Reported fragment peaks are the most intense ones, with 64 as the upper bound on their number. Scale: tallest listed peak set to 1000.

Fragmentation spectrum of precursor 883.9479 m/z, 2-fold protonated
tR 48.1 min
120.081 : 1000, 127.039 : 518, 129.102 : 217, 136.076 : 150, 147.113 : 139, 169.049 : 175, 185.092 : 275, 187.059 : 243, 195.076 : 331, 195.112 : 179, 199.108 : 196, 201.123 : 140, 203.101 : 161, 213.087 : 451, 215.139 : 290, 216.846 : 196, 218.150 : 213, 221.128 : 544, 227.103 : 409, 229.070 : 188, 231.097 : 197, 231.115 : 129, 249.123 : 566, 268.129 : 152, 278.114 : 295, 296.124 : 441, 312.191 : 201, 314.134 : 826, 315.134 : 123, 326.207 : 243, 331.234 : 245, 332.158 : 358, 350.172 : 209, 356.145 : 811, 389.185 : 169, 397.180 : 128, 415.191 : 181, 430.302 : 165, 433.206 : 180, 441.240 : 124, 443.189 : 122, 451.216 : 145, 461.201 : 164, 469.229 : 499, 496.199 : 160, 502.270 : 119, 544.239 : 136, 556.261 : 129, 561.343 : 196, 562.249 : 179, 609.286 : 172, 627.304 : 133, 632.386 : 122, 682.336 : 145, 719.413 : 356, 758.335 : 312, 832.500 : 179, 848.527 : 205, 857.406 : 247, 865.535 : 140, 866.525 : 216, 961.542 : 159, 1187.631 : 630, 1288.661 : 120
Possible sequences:
- ETTFTPEEISAMVLAK (confidence 99%)
Elemental formula: C78H127N17O27S
Calculated mass: 1765.8808 Da
Precursor mass error: +0.3 ppm
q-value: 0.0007
From protein: Endoplasmic reticulum chaperone BIP (AA0117_g6657, A0A177D9G3)
Protein positions: 158-173
Precursor neutral mass: 1765.881 Da
Residues the ladder does not order: E1-T2, T3-T5, P6-E7
What each peak is:
Imm-F 120.081
y1-H2O 129.102
y1 147.113
y2-NH3 201.123
a2 203.101
b2-H2O 213.087
y2 218.150
b2 231.097
b3-H2O 314.134
y3 331.234
TTF-H2O internal 332.158
TTF internal 350.172
PEE internal 356.145
SAMV internal 389.185
y4 430.302
TTFT internal 451.216
b4-H2O 461.201
PEEI internal 469.229
PEEIS internal 556.261
y5 561.343
b5-H2O 562.249
y6 632.386
y7 719.413
y8 832.500
y9 961.542
y11 1187.631

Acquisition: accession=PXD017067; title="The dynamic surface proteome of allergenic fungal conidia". The study profiles surface-exposed and secreted proteins of allergenic fungal conidia by trypsin shaving, comparing the Aspergillus fumigatus surface proteome across growth temperatures and germination stages, and extends the comparison to Alternaria alternata, Penicillium rubens and Cladosporium herbarum. Sample details: organism: Alternaria alternata; material: resting conidia. Peptides were generated by digestion with trypsin. MS/MS acquired on Q Exactive.